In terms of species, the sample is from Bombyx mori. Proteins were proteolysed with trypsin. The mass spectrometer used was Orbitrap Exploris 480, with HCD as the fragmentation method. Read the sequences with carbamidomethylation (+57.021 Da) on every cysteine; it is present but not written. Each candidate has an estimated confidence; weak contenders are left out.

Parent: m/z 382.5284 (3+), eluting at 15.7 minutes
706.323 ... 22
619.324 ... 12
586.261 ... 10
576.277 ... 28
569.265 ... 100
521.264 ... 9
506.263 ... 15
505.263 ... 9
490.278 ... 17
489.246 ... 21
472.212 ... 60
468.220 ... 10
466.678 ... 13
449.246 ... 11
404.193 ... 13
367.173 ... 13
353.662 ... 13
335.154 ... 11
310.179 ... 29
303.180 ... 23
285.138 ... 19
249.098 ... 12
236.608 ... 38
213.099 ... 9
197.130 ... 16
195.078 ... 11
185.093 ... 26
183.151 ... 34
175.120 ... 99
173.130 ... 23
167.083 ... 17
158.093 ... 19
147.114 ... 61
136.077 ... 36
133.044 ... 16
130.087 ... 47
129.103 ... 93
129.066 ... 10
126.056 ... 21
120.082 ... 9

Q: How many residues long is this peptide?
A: 9 residues.

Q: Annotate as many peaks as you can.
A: y1 +R (175.120), y3 +CH (472.212), y3++ (236.608), y4 +P (569.265), y4++ (285.138), y5 +H (706.323), y5++ (353.662), y7++ +TQ (468.220), y1-NH3 (158.093), a2 (183.151), internal TQH (367.173), C(cam) immonium (133.044)

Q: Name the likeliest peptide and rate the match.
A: PLTQHPCHR
Probability correct: 98%

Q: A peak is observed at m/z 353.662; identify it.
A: What appears at m/z 353.662 is y5++, namely the last 5 residues (HPCHR), charge 2+.

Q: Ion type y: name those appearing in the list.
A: y1, y3, y4, y5 and y7.

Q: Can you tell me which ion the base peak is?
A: The peak at m/z 569.265 belongs to y4, i.e. the last 4 residues (PCHR), charge 1+.